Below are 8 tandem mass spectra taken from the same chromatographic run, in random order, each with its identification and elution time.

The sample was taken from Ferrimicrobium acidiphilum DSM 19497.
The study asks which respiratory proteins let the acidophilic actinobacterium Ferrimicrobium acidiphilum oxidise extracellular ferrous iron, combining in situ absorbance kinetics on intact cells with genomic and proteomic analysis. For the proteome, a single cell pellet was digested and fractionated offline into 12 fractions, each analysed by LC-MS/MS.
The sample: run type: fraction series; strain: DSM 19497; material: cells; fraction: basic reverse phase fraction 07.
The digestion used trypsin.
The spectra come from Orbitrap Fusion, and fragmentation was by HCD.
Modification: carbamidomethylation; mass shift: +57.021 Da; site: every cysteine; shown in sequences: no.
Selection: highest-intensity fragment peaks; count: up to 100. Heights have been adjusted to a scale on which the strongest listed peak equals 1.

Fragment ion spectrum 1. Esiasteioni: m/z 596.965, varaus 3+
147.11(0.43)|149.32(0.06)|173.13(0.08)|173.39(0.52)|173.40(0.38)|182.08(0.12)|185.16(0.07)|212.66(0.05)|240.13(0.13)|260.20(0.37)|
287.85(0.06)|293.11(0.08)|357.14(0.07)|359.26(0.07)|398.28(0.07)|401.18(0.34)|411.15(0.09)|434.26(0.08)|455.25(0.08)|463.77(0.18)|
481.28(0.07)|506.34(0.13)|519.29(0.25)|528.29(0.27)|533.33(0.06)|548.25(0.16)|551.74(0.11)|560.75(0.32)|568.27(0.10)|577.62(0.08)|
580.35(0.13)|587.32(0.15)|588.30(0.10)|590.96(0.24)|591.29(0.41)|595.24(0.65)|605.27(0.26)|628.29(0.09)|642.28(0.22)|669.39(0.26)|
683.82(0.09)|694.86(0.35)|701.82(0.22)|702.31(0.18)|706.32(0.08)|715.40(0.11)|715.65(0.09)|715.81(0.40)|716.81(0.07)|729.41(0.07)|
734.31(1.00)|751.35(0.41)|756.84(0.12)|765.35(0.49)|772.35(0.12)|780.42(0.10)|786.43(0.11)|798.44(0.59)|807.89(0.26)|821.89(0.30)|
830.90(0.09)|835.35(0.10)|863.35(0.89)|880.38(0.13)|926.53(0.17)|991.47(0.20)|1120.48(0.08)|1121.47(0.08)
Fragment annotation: 147.11 (y1), 260.20 (y2), 293.11 (int. EY), 359.26 (y3), 401.18 (b3), 455.25 (y7-NH3^2+), 463.77 (y7^2+), 519.29 (y8-H2O^2+), 528.29 (y8^2+), 548.25 (b4), 551.74 (b9-H2O^2+), 560.75 (b9^2+), 568.27 (int. KEYF), 590.96 (precursor-H2O^3+), 591.29 (precursor-NH3^3+), 605.27 (b5), 642.28 (b10^2+), 669.39 (y5), 694.86 (y11^2+), 706.32 (a6), 715.81 (b11^2+), 734.31 (b6), 756.84 (b12-NH3^2+), 765.35 (b12^2+), 780.42 (y6-H2O), 798.44 (y6), 807.89 (y13-H2O^2+), 821.89 (b13^2+), 835.35 (a7), 863.35 (b7), 926.53 (y7), 1120.48 (b9)
Suggested sequence: REDFGEEKEYFVLK (confidence 99%)
Retention time: 29.5 min

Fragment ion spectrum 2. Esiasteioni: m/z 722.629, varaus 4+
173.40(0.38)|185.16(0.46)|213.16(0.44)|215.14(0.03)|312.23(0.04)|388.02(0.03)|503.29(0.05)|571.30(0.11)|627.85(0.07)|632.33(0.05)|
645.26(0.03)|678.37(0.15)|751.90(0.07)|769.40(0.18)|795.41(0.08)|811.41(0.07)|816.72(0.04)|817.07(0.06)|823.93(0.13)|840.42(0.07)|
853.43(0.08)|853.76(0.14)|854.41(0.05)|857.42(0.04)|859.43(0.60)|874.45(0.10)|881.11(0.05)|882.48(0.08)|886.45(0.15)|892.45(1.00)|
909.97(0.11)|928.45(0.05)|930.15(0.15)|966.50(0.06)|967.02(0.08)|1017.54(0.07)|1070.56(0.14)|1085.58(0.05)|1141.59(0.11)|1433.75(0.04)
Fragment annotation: 185.16 (a2), 213.16 (b2), 215.14 (int. TI), 312.23 (b3), 503.29 (y5), 571.30 (y11^2+), 632.33 (y6), 678.37 (y13^2+), 751.90 (y14^2+), 769.40 (y7), 795.41 (y15^2+), 823.93 (y16^2+), 840.42 (y24^3+), 859.43 (y25^3+), 874.45 (y17^2+), 882.48 (y8), 892.45 (y26^3+), 909.97 (y18^2+), 930.15 (y27^3+), 966.50 (y19^2+), 1070.56 (y10), 1141.59 (y11)
Suggested sequence: VLVGAYDHTIATGSFTLASTLHETVAGR (confidence 99%)
Retention time: 37.7 min

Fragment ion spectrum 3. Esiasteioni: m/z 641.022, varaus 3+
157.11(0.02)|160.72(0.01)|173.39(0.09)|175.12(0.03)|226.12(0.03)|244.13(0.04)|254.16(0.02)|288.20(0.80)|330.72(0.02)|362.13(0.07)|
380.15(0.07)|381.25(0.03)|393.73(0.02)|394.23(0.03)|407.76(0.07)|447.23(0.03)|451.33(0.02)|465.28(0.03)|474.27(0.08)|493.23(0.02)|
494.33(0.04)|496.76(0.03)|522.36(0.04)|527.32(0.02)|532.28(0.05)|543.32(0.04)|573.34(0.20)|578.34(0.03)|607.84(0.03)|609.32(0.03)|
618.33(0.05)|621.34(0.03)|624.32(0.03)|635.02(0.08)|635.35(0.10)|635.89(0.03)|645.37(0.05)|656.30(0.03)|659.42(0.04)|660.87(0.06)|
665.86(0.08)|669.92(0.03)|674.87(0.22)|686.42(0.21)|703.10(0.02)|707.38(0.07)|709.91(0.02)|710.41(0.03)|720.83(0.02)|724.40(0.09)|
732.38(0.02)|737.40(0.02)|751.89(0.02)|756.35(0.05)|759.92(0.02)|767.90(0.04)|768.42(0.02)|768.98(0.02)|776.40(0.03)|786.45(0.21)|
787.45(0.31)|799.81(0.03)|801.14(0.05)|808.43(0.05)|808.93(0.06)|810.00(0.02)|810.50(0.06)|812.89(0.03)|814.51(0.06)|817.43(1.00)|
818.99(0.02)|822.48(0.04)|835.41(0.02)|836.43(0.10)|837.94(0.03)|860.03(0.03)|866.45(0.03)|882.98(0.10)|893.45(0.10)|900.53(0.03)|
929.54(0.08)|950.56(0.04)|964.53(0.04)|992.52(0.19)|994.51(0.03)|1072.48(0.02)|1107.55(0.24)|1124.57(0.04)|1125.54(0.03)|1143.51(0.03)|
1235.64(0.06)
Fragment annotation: 157.11 (y1-H2O), 175.12 (y1), 244.13 (int. DK), 254.16 (b2), 288.20 (y2), 407.76 (y7^2+), 447.23 (b8^2+), 465.28 (y8^2+), 474.27 (y4), 496.76 (b9^2+), 543.32 (y10^2+), 573.34 (y5), 578.34 (b5), 607.84 (y11^2+), 609.32 (b11-H2O^2+), 618.33 (b11^2+), 635.02 (precursor-H2O^3+), 635.35 (precursor-NH3^3+), 665.86 (b12-H2O^2+), 674.87 (b12^2+), 686.42 (y6), 707.38 (b6), 724.40 (b13^2+), 759.92 (b14^2+), 808.43 (b15-H2O^2+), 808.93 (b15-H2O^2+ iso1), 814.51 (y7), 817.43 (b15^2+), 836.43 (b7), 882.98 (y16^2+), 893.45 (b8), 929.54 (y8), 992.52 (b9), 1107.55 (b10), 1235.64 (b11)
Suggested sequence: RPPVQEEGVDKLVADIR (confidence 99%)
Retention time: 29.6 min

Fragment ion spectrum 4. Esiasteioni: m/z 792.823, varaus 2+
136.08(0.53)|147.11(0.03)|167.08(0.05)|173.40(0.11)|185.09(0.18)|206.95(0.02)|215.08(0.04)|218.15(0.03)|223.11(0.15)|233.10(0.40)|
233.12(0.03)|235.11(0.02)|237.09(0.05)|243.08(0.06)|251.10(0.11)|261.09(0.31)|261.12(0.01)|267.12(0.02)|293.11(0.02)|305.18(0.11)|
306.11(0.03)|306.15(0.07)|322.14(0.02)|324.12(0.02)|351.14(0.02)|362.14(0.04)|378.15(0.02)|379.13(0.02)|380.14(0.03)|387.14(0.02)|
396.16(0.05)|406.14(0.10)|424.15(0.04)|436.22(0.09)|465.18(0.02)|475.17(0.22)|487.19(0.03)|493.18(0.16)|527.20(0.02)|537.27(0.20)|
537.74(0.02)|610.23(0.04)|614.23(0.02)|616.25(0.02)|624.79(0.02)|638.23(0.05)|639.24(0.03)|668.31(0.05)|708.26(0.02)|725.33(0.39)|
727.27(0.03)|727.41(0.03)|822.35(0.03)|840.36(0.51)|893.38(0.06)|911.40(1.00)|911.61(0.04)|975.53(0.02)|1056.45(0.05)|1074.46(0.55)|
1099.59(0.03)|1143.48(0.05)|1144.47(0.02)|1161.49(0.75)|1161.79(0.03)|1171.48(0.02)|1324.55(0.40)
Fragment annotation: 136.08 (imm. Y), 147.11 (y1), 218.15 (y2), 223.11 (int. YS-CO), 233.10 (a2), 235.11 (int. YA), 243.08 (b2-H2O), 251.10 (int. YS), 261.09 (b2), 305.18 (y3), 322.14 (int. SYA), 396.16 (a3), 406.14 (b3-H2O), 424.15 (b3), 436.22 (y4), 493.18 (b4-H2O), 537.27 (y5), 537.74 (y10^2+), 668.31 (y6), 725.33 (y7), 822.35 (y8-H2O), 840.36 (y8), 893.38 (y9-H2O), 911.40 (y9), 1056.45 (y10-H2O), 1074.46 (y10), 1143.48 (y11-H2O), 1144.47 (y11-NH3), 1161.49 (y11), 1324.55 (y12)
Suggested sequence: EMYSYADGMTMSAK (confidence 99%)
Retention time: 29.9 min

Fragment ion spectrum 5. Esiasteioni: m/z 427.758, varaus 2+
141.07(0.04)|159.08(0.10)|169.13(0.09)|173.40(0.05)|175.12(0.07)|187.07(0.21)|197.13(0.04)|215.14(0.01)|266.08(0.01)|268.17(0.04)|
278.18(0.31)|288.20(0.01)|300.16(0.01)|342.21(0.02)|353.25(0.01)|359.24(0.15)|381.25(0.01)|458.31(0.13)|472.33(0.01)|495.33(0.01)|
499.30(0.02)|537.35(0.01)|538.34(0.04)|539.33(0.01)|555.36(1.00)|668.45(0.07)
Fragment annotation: 159.08 (a2), 169.13 (int. PV-CO), 175.12 (y1), 187.07 (b2), 197.13 (int. PV), 268.17 (int. PVA), 278.18 (y5^2+), 288.20 (y2), 300.16 (b3), 342.21 (y3-NH3), 359.24 (y3), 381.25 (int. IPVA), 458.31 (y4), 538.34 (y5-NH3), 555.36 (y5), 668.45 (y6)
Suggested sequence: GEIPVALR (confidence 99%)
Retention time: 26.9 min

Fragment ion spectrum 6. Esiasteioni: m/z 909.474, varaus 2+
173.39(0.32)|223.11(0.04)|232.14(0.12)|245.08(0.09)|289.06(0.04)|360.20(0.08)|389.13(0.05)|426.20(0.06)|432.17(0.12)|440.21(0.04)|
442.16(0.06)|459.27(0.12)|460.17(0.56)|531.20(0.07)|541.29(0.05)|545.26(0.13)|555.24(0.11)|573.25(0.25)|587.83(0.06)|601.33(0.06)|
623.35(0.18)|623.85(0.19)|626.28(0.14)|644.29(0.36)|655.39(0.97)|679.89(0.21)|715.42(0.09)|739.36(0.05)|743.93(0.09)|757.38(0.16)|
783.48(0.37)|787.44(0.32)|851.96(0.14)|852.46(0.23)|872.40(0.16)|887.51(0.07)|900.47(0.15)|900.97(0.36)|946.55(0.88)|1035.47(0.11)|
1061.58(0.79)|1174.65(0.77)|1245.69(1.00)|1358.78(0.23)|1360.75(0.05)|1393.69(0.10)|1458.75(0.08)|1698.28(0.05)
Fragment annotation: 232.14 (y2), 245.08 (b2), 360.20 (y3), 389.13 (b4), 432.17 (a5), 442.16 (b5-H2O), 459.27 (y4), 460.17 (b5), 545.26 (a6), 555.24 (b6-H2O), 573.25 (b6), 587.83 (y10^2+), 623.35 (y11^2+), 623.85 (y11^2+ iso1), 626.28 (b7-H2O), 644.29 (b7), 655.39 (y6), 679.89 (y12^2+), 715.42 (y13^2+), 739.36 (b8-H2O), 743.93 (y14^2+), 757.38 (b8), 783.48 (y7), 787.44 (y15^2+), 851.96 (y16^2+), 852.46 (y16^2+ iso1), 872.40 (b9), 900.47 (precursor-H2O^2+), 900.97 (precursor-NH3^2+), 946.55 (y8), 1035.47 (b10), 1061.58 (y9), 1174.65 (y10), 1245.69 (y11), 1358.78 (y12), 1458.75 (b14)
Suggested sequence: DESGAIALDYKPVVQGR (confidence 99%)
Retention time: 29.8 min

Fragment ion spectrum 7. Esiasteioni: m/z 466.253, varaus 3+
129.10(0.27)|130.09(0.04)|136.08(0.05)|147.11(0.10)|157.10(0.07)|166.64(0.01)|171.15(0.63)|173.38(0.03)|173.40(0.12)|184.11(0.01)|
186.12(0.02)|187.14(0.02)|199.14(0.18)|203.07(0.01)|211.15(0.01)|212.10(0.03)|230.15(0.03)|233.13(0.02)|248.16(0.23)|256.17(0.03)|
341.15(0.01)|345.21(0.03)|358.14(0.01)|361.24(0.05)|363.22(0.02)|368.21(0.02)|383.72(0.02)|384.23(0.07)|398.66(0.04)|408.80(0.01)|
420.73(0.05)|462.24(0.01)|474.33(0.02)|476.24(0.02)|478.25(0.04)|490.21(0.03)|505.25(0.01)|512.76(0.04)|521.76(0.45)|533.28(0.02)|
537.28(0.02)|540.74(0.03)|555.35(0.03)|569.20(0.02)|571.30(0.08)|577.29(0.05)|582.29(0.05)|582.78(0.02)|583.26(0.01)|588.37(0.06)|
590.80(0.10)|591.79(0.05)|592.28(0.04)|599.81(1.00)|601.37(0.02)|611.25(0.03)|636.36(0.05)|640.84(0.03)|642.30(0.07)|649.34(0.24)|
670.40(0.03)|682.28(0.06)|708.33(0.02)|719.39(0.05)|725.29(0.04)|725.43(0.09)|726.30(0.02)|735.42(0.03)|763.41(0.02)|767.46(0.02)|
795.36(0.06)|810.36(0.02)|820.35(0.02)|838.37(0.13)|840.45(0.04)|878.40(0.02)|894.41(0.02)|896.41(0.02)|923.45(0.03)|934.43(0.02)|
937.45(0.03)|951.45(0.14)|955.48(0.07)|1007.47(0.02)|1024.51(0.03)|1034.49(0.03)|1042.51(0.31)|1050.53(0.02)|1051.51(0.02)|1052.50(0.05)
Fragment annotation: 129.10 (y1-H2O), 130.09 (y1-NH3), 147.11 (y1), 157.10 (int. VG), 171.15 (a2), 199.14 (b2), 203.07 (int. SD), 230.15 (y2-H2O), 248.16 (y2), 256.17 (b3), 361.24 (y3), 363.22 (y6^2+), 420.73 (y7^2+), 474.33 (y4), 478.25 (y8^2+), 512.76 (y9-H2O^2+), 521.76 (y9^2+), 571.30 (y10^2+), 588.37 (y5), 590.80 (y11-H2O^2+), 599.81 (y11^2+), 649.34 (y12^2+), 725.43 (y6), 840.45 (y7), 955.48 (y8), 1024.51 (y9-H2O), 1042.51 (y9)
Suggested sequence: VVGVSDDHNLITK (confidence 99%)
Retention time: 23.6 min

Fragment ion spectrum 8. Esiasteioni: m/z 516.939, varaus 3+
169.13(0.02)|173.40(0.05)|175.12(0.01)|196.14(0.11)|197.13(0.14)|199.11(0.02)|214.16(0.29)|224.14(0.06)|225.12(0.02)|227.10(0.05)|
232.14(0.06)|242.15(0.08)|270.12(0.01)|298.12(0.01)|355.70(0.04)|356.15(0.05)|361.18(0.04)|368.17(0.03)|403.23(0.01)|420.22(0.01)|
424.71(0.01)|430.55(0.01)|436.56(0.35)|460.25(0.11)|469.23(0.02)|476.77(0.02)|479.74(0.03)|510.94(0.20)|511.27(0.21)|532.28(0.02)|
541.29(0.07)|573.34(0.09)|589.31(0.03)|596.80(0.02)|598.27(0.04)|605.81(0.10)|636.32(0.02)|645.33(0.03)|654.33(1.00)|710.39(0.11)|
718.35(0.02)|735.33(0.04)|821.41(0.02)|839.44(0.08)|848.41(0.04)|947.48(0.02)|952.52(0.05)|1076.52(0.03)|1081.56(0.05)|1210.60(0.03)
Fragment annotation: 175.12 (y1), 199.11 (int. PE-CO), 214.16 (a2), 224.14 (b2-H2O), 225.12 (b2-NH3), 227.10 (int. PE), 232.14 (y2), 242.15 (b2), 355.70 (y6^2+), 356.15 (int. PEE), 361.18 (y3), 420.22 (y7^2+), 436.56 (y11^3+), 460.25 (y4), 469.23 (int. IPEE), 476.77 (y8^2+), 479.74 (b8-H2O^2+), 510.94 (precursor-H2O^3+), 511.27 (precursor-H2O^3+ iso1), 532.28 (y9-H2O^2+), 541.29 (y9^2+), 573.34 (y5), 596.80 (y10-H2O^2+), 598.27 (int. PEELE), 605.81 (y10^2+), 645.33 (y11-H2O^2+), 654.33 (y11^2+), 710.39 (y6), 735.33 (int. PEELEH), 821.41 (b7-H2O), 839.44 (y7), 952.52 (y8), 1081.56 (y9), 1210.60 (y10)
Suggested sequence: QIPEELEHLVEGR (confidence 99%)
Retention time: 36.0 min